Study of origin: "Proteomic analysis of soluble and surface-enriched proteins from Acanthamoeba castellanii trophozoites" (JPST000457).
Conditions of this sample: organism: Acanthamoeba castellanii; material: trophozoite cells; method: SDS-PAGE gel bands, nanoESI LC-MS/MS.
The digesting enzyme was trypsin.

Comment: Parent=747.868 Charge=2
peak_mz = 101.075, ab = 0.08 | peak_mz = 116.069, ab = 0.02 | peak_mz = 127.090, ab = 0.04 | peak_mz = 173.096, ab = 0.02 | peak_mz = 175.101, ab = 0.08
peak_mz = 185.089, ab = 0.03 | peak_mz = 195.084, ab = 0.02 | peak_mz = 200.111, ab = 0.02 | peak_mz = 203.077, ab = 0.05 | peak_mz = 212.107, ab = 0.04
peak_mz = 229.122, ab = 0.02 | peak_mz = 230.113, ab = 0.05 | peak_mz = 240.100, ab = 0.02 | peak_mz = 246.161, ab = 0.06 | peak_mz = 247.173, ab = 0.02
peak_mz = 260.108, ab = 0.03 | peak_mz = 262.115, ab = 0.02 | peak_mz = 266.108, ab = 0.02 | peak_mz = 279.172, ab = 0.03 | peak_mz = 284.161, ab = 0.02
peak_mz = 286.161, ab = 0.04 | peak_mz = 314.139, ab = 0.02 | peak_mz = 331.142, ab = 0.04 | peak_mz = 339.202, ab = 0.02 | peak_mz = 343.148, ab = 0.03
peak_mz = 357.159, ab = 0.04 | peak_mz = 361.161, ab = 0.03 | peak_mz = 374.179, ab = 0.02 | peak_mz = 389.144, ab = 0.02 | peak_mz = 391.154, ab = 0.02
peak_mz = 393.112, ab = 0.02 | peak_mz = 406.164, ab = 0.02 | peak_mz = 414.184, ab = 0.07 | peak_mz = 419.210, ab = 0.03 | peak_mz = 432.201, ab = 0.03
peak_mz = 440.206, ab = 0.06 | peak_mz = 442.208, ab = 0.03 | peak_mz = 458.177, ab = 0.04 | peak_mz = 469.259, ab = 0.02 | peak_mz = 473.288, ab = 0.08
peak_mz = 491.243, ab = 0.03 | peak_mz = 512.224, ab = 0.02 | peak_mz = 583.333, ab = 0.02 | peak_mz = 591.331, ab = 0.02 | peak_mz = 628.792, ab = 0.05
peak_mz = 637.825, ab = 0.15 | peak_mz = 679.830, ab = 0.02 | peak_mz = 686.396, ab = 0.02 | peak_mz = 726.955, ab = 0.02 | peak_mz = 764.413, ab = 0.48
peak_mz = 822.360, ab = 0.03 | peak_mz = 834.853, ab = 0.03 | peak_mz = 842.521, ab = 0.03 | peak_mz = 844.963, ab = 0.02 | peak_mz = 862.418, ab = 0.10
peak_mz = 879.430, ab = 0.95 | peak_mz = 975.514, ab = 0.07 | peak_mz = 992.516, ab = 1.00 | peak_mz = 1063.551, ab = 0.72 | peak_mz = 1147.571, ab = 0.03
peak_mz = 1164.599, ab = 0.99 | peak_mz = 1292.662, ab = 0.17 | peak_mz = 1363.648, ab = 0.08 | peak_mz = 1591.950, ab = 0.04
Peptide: AMQTALD[+14.0157]NYNIAR - low
Measured neutral mass: 1493.721 Da
Ions assigned:
peak_mz = 101.075, ab = 0.08, ion = ? | peak_mz = 116.069, ab = 0.02, ion = ? | peak_mz = 127.090, ab = 0.04, ion = ? | peak_mz = 173.096, ab = 0.02, ion = ? | peak_mz = 175.101, ab = 0.08, ion = ?
peak_mz = 185.089, ab = 0.03, ion = ? | peak_mz = 195.084, ab = 0.02, ion = ? | peak_mz = 200.111, ab = 0.02, ion = ? | peak_mz = 203.077, ab = 0.05, ion = ? | peak_mz = 212.107, ab = 0.04, ion = ?
peak_mz = 229.122, ab = 0.02, ion = ? | peak_mz = 230.113, ab = 0.05, ion = int QT | peak_mz = 240.100, ab = 0.02, ion = ? | peak_mz = 246.161, ab = 0.06, ion = ? | peak_mz = 247.173, ab = 0.02, ion = ?
peak_mz = 260.108, ab = 0.03, ion = int MQ | peak_mz = 262.115, ab = 0.02, ion = ? | peak_mz = 266.108, ab = 0.02, ion = ? | peak_mz = 279.172, ab = 0.03, ion = ? | peak_mz = 284.161, ab = 0.02, ion = ?
peak_mz = 286.161, ab = 0.04, ion = ? | peak_mz = 314.139, ab = 0.02, ion = ? | peak_mz = 331.142, ab = 0.04, ion = b3 | peak_mz = 339.202, ab = 0.02, ion = ? | peak_mz = 343.148, ab = 0.03, ion = ?
peak_mz = 357.159, ab = 0.04, ion = ? | peak_mz = 361.161, ab = 0.03, ion = ? | peak_mz = 374.179, ab = 0.02, ion = ? | peak_mz = 389.144, ab = 0.02, ion = ? | peak_mz = 391.154, ab = 0.02, ion = ?
peak_mz = 393.112, ab = 0.02, ion = ? | peak_mz = 406.164, ab = 0.02, ion = ? | peak_mz = 414.184, ab = 0.07, ion = b4-H2O | peak_mz = 419.210, ab = 0.03, ion = ? | peak_mz = 432.201, ab = 0.03, ion = ?
peak_mz = 440.206, ab = 0.06, ion = ? | peak_mz = 442.208, ab = 0.03, ion = ? | peak_mz = 458.177, ab = 0.04, ion = ? | peak_mz = 469.259, ab = 0.02, ion = ? | peak_mz = 473.288, ab = 0.08, ion = y4
peak_mz = 491.243, ab = 0.03, ion = ? | peak_mz = 512.224, ab = 0.02, ion = ? | peak_mz = 583.333, ab = 0.02, ion = ? | peak_mz = 591.331, ab = 0.02, ion = ? | peak_mz = 628.792, ab = 0.05, ion = ?
peak_mz = 637.825, ab = 0.15, ion = y11-H2O++ | peak_mz = 679.830, ab = 0.02, ion = ? | peak_mz = 686.396, ab = 0.02, ion = ? | peak_mz = 726.955, ab = 0.02, ion = ? | peak_mz = 764.413, ab = 0.48, ion = ?
peak_mz = 822.360, ab = 0.03, ion = ? | peak_mz = 834.853, ab = 0.03, ion = ? | peak_mz = 842.521, ab = 0.03, ion = ? | peak_mz = 844.963, ab = 0.02, ion = ? | peak_mz = 862.418, ab = 0.10, ion = ?
peak_mz = 879.430, ab = 0.95, ion = y7 | peak_mz = 975.514, ab = 0.07, ion = ? | peak_mz = 992.516, ab = 1.00, ion = y8 | peak_mz = 1063.551, ab = 0.72, ion = y9 | peak_mz = 1147.571, ab = 0.03, ion = y10-NH3
peak_mz = 1164.599, ab = 0.99, ion = y10 | peak_mz = 1292.662, ab = 0.17, ion = y11 | peak_mz = 1363.648, ab = 0.08, ion = ? | peak_mz = 1591.950, ab = 0.04, ion = ?